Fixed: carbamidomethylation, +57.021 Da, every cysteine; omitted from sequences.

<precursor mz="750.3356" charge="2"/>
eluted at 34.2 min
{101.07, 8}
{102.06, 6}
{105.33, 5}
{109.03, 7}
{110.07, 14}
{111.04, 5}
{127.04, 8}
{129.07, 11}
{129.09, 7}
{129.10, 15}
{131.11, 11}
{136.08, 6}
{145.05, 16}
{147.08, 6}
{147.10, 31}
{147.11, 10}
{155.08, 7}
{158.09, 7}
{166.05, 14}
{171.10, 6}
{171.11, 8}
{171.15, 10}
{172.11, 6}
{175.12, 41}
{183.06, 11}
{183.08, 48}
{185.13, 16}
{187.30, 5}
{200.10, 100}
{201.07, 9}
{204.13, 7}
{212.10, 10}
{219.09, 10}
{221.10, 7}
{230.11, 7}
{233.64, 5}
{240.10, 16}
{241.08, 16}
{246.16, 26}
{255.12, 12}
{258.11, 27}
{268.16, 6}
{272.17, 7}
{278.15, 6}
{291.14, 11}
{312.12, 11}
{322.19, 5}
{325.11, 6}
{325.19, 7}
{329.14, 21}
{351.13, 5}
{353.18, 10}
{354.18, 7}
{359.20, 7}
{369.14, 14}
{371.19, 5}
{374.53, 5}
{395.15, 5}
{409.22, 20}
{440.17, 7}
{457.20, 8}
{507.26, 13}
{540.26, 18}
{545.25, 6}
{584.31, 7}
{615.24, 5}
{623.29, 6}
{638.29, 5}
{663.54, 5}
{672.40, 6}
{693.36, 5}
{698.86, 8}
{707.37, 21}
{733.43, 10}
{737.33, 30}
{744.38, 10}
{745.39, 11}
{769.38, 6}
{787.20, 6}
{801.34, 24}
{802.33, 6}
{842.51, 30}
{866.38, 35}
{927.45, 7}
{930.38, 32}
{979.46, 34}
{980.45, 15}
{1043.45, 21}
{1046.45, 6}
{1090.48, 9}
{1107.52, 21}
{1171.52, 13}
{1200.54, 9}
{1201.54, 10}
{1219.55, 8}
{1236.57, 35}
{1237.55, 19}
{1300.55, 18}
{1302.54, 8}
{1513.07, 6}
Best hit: AQEQLENM(+15.99)MYAR
Confidence in the match: 95%
Other possibilities: n/a
Mods: oxidation on M8 | Formula: C61H98N18O22S2 | Calculated mass: 1498.6544 Da | Error: +1.5 ppm | Share of listed intensity explained: 47% | Backbone bonds with an ion: 9 of 11 | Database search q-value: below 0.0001
Explained peaks:
101.07: immonium Q
102.06: immonium E
136.08: immonium Y
158.09: y1-17
172.11: a2
175.12: y1
183.08: b2-17
200.10: b2
246.16: y2
312.12: b3-17
329.14: b3
353.18: EQL-18 internal
371.19: EQL internal
409.22: y3
440.17: b4-17
457.20: b4
540.26: y4
623.29: y5-64
737.33: y6-64
801.34: y6
866.38: y7-64
930.38: y7
979.46: y8-64
1043.45: y8
1107.52: y9-64
1171.52: y9
1236.57: y10-64
1300.55: y10

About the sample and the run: Sample organism: Chlamydomonas reinhardtii. Conditions of this sample: strain: 21gr (CC-1690, mt+); genotype: wild type; material: cilia. Proteolysis: trypsin. The peptide ions were fragmented by HCD; the mass spectrometer was Q Exactive HF.